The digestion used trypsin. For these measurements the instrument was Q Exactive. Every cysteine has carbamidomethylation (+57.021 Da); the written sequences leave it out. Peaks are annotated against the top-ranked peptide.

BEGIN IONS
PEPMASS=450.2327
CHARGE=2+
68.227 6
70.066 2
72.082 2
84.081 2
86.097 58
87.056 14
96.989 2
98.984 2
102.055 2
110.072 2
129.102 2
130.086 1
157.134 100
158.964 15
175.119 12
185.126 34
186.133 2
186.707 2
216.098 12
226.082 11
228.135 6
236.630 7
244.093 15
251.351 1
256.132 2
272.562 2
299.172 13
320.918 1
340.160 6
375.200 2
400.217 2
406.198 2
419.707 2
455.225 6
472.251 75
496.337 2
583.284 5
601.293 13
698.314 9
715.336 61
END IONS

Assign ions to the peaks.
175.119 (y1), 375.200 (y3), 472.251 (y4), 236.630 (y4^2), 601.293 (y5), 715.336 (y6), 185.126 (b2), 299.172 (b3), 455.225 (y4-NH3), 583.284 (y5-H2O), 698.314 (y6-NH3), 406.198 (y7-NH3^2), 157.134 (a2), 216.098 (int(NE-CO)), 226.082 (int(NE-H2O)), 228.135 (int(LN)), 244.093 (int(NE)), 70.066 (Imm-P), 86.097 (Imm-L/I), 87.056 (Imm-N), 102.055 (Imm-E)

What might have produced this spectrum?
ALNEPAER - high

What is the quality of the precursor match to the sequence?
Calc. m/z 450.2327, error 0.0 ppm.

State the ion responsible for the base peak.
The ion a2 gives the peak at m/z 157.134; it corresponds to the first 2 residues (AL), charge 1+, minus CO.

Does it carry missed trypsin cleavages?
Zero.